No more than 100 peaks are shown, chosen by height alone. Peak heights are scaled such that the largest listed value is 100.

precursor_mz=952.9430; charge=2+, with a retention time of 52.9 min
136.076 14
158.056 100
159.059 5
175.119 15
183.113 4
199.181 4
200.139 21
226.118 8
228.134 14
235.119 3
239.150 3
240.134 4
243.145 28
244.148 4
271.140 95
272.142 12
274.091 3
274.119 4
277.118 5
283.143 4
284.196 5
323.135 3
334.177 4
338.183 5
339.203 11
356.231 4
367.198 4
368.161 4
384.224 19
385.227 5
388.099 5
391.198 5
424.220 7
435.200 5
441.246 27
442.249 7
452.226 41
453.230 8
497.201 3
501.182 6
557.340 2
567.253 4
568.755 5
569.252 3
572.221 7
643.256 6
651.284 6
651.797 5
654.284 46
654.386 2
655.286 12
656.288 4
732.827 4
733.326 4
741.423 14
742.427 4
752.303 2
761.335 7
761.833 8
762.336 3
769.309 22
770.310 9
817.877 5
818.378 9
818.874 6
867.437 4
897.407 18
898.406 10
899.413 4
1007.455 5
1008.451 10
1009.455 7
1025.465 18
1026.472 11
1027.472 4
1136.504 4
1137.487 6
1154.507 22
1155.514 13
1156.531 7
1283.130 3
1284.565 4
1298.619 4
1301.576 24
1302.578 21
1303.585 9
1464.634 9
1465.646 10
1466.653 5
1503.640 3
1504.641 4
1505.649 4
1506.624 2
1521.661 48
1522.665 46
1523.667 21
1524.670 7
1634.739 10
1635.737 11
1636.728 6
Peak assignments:
immonium Y: 136.076
b1: 158.056
b1 isotope: 159.059
y1: 175.119
a2: 243.145
a2 isotope: 244.148
b2: 271.140
b2 isotope: 272.142
int. FE: 277.118
int. IIG: 284.196
int. IGY: 334.177
y2: 338.183
a3: 356.231
b3-NH3: 367.198
int. GYF: 368.161
b3: 384.224
b3 isotope: 385.227
b4-NH3: 424.220
y3-NH3: 435.200
b4: 441.246
b4 isotope: 442.249
y3: 452.226
y3 isotope: 453.230
int. GYFE: 497.201
y4: 567.253
y9-H2O^2: 568.755
y9-H2O^2 isotope: 569.252
y5: 654.284
y5 isotope: 655.286
y5 2nd isotope: 656.288
y11^2: 732.827
y11^2 isotope: 733.326
y12^2: 761.335
y12^2 isotope: 761.833
y12^2 2nd isotope: 762.336
y6: 769.309
y6 isotope: 770.310
y13^2: 817.877
y13^2 isotope: 818.378
y13^2 2nd isotope: 818.874
y7: 897.407
y7 isotope: 898.406
y7 2nd isotope: 899.413
y8-H2O: 1007.455
y8: 1025.465
y8 isotope: 1026.472
y8 2nd isotope: 1027.472
y9-H2O: 1136.504
y9-NH3: 1137.487
y9: 1154.507
y9 isotope: 1155.514
y10: 1301.576
y10 isotope: 1302.578
y10 2nd isotope: 1303.585
y11: 1464.634
y11 isotope: 1465.646
y11 2nd isotope: 1466.653
y12-H2O: 1503.640
y12-NH3: 1504.641
y12-NH3 isotope: 1505.649
y12: 1521.661
y12 isotope: 1522.665
y12 2nd isotope: 1523.667
y12 3rd isotope: 1524.670
y13: 1634.739
y13 isotope: 1635.737
y13 2nd isotope: 1636.728
Ranking:
  (carb)-NIIGYFEQKDSDNYR | confident
Modified residues: carbamylation on the N-terminus | Chemical formula: C83H121N23O29 | Error: +0.7 ppm | Intensity explained: 83% | Bond coverage: 14 of 14 | From protein: Endoplasmic reticulum resident protein 44 (ERP44, Q9BS26) | Residues: 162-176 | Measured neutral mass: 1903.871 Da | Residues whose order the peaks leave open: none

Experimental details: The sample is from Homo sapiens. Conditions of this sample: material: lung tissue; clinical group: lung squamous cell carcinoma tumor; method: label-free LC-MS/MS, Q Exactive, basic reversed-phase fractionation; fraction: bRPLC fraction 06. Digested with trypsin. The data were collected using HCD fragmentation.